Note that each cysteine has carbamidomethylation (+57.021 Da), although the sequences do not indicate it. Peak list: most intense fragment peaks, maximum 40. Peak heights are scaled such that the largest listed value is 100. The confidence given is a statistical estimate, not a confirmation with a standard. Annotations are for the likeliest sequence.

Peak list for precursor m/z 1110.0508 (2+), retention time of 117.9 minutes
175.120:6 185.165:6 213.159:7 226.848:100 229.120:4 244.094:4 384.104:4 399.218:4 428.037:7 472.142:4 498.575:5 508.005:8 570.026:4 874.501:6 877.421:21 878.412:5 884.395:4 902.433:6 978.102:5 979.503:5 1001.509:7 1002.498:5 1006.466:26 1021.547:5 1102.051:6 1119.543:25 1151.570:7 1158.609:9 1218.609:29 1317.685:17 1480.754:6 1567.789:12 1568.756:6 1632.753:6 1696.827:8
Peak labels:
y1	175.120
a2	185.165
b2	213.159
EGG internal	244.094
y8	877.421
b7	902.433
b8	1001.509
y9	1006.466
y10	1119.543
y11	1218.609
y12	1317.685
y13	1480.754
y14	1567.789
y15	1696.827
Candidate peptides: {"VLYFESYVVIEGGMTNLER": "90%"}
Mods: none
Formula: C101H155N23O31S
Precursor error: -4.9 ppm
Matched intensity: 47%
Species: Escherichia coli
Residues whose order the peaks leave open: V1-L2, Y3-F4, G12-E18

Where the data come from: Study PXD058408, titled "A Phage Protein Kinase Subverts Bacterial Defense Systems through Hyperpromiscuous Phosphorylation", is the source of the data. Species: Escherichia coli. Experimental condition: material: cells. Peptides were generated by digestion with trypsin. Ion dissociation was performed by HCD.